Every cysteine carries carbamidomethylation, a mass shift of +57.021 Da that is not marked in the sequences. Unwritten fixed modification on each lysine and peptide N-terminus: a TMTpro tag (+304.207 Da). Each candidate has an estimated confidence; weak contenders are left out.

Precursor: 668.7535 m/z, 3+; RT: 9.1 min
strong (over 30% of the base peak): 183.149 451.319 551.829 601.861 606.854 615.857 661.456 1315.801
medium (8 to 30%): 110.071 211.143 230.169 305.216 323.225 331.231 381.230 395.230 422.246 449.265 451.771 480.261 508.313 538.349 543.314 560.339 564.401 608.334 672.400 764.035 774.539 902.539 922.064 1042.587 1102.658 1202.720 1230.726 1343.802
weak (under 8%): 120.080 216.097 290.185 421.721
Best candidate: RAQEILSQLPIK
Assignment confidence: almost certain
Matched intensity: 66%
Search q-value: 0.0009
From protein: Glutaredoxin-1 (GLRX, P35754)
Location: 28-39
Taxon: Homo sapiens
Order not shown by the fragments: R1-E4
Annotated peaks: LP-CO internal at 183.149, LP internal at 211.143, SQ internal at 216.097, tag ion at 305.216, y3²⁺ at 331.231, b4²⁺ at 395.230, y1 at 451.319, b5²⁺ at 451.771, b6²⁺ at 508.313, b7-NH3²⁺ at 543.314, b7²⁺ at 551.829, y2 at 564.401, b8-H2O²⁺ at 606.854, b8²⁺ at 615.857, y3 at 661.456, b9²⁺ at 672.400, y4 at 774.539, b5 at 902.539, b7 at 1102.658, a9 at 1315.801, b9 at 1343.802

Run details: Taxonomy: Homo sapiens. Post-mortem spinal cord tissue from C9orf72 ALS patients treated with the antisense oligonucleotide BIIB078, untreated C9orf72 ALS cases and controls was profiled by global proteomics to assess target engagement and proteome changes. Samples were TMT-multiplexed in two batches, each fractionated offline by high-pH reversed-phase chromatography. Recorded for this sample: run type: fraction series; material: spinal cord tissue; extract: high-pH reversed-phase peptide fraction; fraction: 25. The peptides come from proteins digested with trypsin. Acquisition: HCD on Orbitrap Astral.